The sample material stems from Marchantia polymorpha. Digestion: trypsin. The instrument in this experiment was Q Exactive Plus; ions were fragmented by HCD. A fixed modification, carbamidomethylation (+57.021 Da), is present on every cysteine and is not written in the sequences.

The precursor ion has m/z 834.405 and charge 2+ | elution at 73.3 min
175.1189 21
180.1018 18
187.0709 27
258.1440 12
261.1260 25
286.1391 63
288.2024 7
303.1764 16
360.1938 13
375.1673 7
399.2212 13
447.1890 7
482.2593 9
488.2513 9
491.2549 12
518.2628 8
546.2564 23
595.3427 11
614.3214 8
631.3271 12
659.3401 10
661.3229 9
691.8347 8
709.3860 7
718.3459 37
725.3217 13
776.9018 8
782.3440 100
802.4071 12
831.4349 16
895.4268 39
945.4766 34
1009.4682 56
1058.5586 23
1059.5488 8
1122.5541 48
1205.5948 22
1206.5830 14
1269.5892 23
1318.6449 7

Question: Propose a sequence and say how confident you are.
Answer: GEVLM(+15.99)LNIGSM(+15.99)STGAR [99%]

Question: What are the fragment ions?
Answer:
175.1189,y1
187.0709,b2
258.1440,a3
261.1260,internal-LM(+15.99)
286.1391,b3
303.1764,y3
360.1938,internal-VLM(+15.99)
375.1673,internal-M(+15.99)LN
399.2212,b4
482.2593,b5-CH4SO
488.2513,internal-LM(+15.99)LN
491.2549,y5
518.2628,a5
546.2564,b5
595.3427,b6-CH4SO
659.3401,b6
661.3229,y7-CH4SO
691.8347,y13 2+
709.3860,b7-CH4SO
718.3459,y8-CH4SO
725.3217,y7
782.3440,y8
802.4071,precursor-CH4SO 2+
895.4268,y9
945.4766,y10-CH4SO
1009.4682,y10
1058.5586,y11-CH4SO
1122.5541,y11
1205.5948,y12-CH4SO
1269.5892,y12